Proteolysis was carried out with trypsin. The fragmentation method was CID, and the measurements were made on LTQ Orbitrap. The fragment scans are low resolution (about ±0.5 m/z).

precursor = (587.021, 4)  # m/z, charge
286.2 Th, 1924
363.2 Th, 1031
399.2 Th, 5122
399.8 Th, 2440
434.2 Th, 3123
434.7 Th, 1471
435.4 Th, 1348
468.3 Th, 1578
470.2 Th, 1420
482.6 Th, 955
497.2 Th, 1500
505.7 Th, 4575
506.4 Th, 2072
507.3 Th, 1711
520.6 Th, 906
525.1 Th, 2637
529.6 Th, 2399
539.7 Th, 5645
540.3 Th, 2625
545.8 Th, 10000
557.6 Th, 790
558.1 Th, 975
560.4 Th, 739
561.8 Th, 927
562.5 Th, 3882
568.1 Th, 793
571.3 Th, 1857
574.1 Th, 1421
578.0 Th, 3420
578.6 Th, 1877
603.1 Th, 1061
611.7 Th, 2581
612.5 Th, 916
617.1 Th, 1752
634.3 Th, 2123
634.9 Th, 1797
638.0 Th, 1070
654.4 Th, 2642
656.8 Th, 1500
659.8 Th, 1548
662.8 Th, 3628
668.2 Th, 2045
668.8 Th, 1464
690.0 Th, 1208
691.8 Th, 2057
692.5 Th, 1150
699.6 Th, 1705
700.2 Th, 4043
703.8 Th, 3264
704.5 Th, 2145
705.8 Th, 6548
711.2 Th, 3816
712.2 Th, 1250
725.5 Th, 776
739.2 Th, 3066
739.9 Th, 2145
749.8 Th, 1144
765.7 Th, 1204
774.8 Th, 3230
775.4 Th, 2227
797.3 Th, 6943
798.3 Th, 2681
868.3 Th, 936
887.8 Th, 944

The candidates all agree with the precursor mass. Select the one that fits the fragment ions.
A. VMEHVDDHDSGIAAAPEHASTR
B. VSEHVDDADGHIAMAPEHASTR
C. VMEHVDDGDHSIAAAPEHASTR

Candidate A, VMEHVDDHDSGIAAAPEHASTR.

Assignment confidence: confident
Peak annotations:
y(3) 363.2
y(4) 434.2
y(5) 571.3
y(5) 2+ 286.2
y(6) 700.2
y(7) 797.3
y(7) 2+ 399.2
y(8) 868.3
y(10) 2+ 505.7
y(11) 2+ 562.5
y(13) 2+ 634.3
y(14) 2+ 691.8
y(16) 3+ 545.8
y(19) 3+ 662.8
y(20) 3+ 705.8
b(4) 497.2
b(6) 711.2
b(9) 2+ 539.7
b(11) 2+ 611.7
b(12) 2+ 668.2
b(13) 2+ 703.8
b(14) 2+ 739.2
b(15) 2+ 774.8
b(17) 2+ 887.8
a(5) 568.1
b(6) iso1 712.2
y(7) iso1 798.3